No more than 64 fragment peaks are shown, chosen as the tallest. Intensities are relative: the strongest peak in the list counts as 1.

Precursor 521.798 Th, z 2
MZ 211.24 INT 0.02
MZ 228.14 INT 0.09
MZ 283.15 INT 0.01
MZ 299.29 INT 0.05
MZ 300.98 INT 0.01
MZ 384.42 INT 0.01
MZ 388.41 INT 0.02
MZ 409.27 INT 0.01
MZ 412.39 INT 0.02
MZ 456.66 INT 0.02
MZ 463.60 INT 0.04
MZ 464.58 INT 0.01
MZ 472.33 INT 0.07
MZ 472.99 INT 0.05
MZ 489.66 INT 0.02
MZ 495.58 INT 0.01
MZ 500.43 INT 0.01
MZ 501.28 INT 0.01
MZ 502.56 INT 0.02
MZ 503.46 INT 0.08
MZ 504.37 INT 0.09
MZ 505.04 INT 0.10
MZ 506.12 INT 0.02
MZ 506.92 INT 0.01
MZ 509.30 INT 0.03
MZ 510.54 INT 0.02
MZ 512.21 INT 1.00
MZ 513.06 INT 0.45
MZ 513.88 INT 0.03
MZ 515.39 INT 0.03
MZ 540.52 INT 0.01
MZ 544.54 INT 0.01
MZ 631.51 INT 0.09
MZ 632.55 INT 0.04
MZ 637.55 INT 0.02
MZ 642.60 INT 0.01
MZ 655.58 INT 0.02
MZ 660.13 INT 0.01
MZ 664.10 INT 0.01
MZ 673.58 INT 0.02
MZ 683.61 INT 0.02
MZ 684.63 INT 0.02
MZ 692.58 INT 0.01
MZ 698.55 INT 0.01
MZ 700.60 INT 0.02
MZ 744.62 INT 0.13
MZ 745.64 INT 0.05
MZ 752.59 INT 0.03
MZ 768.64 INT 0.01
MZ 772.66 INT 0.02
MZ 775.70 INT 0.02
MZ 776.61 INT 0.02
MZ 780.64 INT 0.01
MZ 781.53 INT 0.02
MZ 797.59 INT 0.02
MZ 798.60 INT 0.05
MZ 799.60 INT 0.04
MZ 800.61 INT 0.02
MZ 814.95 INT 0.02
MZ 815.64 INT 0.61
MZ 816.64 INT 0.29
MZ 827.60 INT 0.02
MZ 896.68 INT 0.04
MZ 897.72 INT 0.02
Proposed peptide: VQALQDLQK, 99%
Mods: none
Theoretical neutral mass: 1041.5819 Da
Intensity explained: 39%
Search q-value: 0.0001
Precursor neutral mass: 1041.581 Da
Order taken from the database: V1-Q2, L7-Q8
Ions assigned: 211.24: b2-NH3; 228.14: b2; 299.29: b3; 412.39: b4; 503.46: y4; 631.51: y5; 632.55: y5 13C; 655.58: b6; 744.62: y6; 745.64: y6 13C; 798.60: y7-NH3; 815.64: y7; 816.64: y7 13C; 896.68: b8; 897.72: b8 13C

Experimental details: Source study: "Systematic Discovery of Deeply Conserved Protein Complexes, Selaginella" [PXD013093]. The sample was prepared from Selaginella moellendorffii. Conditions of this sample: run type: fraction series; material: green tissue; extract: native protein extract, size exclusion chromatography; fraction: SEC fraction 20. Protease for the digest: trypsin. What were the spectra measured on? Orbitrap Fusion Lumos. Fragment tolerance: 0.5 m/z.